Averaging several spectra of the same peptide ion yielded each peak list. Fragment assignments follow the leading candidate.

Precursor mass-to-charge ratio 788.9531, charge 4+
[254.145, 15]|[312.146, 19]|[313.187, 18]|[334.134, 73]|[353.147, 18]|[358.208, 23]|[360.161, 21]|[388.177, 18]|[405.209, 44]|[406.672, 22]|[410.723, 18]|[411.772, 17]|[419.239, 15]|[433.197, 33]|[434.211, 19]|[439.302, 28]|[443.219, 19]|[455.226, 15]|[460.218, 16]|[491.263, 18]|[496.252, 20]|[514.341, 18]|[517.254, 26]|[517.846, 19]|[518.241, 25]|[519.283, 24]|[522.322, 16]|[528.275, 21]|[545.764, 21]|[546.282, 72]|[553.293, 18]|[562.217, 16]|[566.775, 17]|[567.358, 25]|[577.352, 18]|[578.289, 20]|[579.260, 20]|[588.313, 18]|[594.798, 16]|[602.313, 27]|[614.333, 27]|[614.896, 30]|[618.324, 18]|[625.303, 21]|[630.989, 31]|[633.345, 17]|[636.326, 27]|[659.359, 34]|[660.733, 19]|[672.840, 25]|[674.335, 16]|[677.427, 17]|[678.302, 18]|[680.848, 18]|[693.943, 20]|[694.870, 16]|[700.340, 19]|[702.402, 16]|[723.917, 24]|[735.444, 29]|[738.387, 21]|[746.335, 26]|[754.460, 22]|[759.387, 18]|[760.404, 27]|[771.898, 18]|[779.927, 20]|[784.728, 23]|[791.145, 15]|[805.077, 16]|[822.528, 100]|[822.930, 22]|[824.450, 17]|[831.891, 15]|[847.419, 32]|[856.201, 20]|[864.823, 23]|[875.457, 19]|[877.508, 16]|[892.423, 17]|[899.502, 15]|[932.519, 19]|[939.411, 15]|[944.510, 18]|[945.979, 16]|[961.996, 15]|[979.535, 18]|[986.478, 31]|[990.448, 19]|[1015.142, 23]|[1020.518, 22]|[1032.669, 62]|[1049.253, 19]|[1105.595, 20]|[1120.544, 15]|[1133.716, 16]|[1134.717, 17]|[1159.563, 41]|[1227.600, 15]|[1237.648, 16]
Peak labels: 822.528: y8, 411.772: y8 2+, 1032.669: y10 +PL, 1133.716: y11 +T, 567.358: y11 2+, 334.134: b3 +GFE, 433.197: b4 +V, 546.282: b5 +I, 659.359: b6 +I, 614.896: y12-H2O 2+, 693.943: y14-H2O 2+, 528.275: b5-H2O, 405.209: a4, 254.145: int. GVP, 313.187: int. IAGA, 419.239: int. AHLP, 577.352: int. PLPVIG, 1134.717: y11 M+1
Ranked matches:
1. GFEVIIAGAGGAAHLPGMVASLTPLPVIGVPIK - tentative

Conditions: Organism(s): Zea mays. Fragmented using CID.